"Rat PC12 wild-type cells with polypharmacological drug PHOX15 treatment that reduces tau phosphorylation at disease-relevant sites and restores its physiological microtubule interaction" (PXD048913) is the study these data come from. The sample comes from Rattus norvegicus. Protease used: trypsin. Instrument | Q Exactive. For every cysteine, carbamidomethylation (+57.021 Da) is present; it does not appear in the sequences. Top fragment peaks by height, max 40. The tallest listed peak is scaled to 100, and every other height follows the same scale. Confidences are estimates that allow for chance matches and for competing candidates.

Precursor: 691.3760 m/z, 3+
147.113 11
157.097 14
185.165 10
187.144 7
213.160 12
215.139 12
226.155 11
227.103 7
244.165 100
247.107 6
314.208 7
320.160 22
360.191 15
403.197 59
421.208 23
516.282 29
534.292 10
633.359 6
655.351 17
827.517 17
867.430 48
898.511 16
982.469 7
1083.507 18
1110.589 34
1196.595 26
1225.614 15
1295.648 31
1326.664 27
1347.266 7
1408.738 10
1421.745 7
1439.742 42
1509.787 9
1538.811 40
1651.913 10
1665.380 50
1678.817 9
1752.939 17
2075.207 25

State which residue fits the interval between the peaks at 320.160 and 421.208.
Observed 101.048, residue mass 101.048, matched to threonine (T).

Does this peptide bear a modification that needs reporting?
Yes, the peptide bears carbamylation on the N-terminus.

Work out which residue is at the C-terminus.
K, that is, lysine.

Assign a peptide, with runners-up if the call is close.
1. (carb)-LYTLVLTDPDAPSRKDPK (85%)

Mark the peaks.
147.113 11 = y1+
157.097 14 = b1+
185.165 10 = int. LV-CO
187.144 7 = int. TL-CO
213.160 12 = int. LV
215.139 12 = int. TL
226.155 11 = y2-H2O+
227.103 7 = none
244.165 100 = y2+
247.107 6 = none
314.208 7 = int. TLV
320.160 22 = b2+
360.191 15 = none
403.197 59 = b3-H2O+
421.208 23 = b3+
516.282 29 = b4-H2O+
534.292 10 = b4+
633.359 6 = b5+
655.351 17 = none
827.517 17 = none
867.430 48 = none
898.511 16 = y8+
982.469 7 = none
1083.507 18 = none
1110.589 34 = y10+
1196.595 26 = none
1225.614 15 = y11+
1295.648 31 = none
1326.664 27 = y12+
1347.266 7 = none
1408.738 10 = none
1421.745 7 = y13-H2O+
1439.742 42 = y13+
1509.787 9 = none
1538.811 40 = y14+
1651.913 10 = y15+
1665.380 50 = none
1678.817 9 = none
1752.939 17 = y16+
2075.207 25 = none

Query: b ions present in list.
b1, b2, b3, b4 and b5.

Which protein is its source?
Phosphatidylethanolamine-binding protein 1 (Pebp1, P31044), residues 63 to 80.

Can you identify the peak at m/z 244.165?
m/z 244.165 represents y2+, namely the last 2 residues (PK), charge 1+.